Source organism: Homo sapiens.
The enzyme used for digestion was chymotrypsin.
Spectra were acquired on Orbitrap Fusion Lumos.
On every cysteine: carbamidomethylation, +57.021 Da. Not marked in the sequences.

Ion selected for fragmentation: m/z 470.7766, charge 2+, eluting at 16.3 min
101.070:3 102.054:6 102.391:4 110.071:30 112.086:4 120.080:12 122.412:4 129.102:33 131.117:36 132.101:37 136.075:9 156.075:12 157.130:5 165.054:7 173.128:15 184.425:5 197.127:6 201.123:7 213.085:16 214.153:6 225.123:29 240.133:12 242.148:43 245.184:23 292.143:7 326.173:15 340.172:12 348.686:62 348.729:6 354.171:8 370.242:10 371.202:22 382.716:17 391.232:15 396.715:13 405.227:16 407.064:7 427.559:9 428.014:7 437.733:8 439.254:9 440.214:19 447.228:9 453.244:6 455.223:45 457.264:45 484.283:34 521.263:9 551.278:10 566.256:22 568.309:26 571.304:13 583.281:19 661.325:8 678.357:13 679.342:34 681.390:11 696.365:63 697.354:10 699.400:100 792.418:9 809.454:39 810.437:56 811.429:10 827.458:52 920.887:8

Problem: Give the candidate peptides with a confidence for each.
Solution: IQKNPDLL
Reliability: 99%

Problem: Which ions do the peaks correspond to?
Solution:
ion	m/z
y6+	699.400
b6+	696.365
b6++	348.686
y7-NH3+	810.437
y7+	827.458
int. KNPD	455.223
y4+	457.264
b2+	242.148
b7+	809.454
y1+	132.101
b4+	484.283
b6-NH3+	679.342
b2-NH3+	225.123
y2+	245.184
int. QKN	371.202
int. NPDL	440.214
b7++	405.227
int. PD	213.085
b7-NH3++	396.715
b6-H2O+	678.357
y5+	571.304
b6-NH3++	340.172
y6-H2O+	681.390
b3+	370.242
b7-NH3+	792.418
y4-H2O+	439.254
a2+	214.153
immonium Q	101.070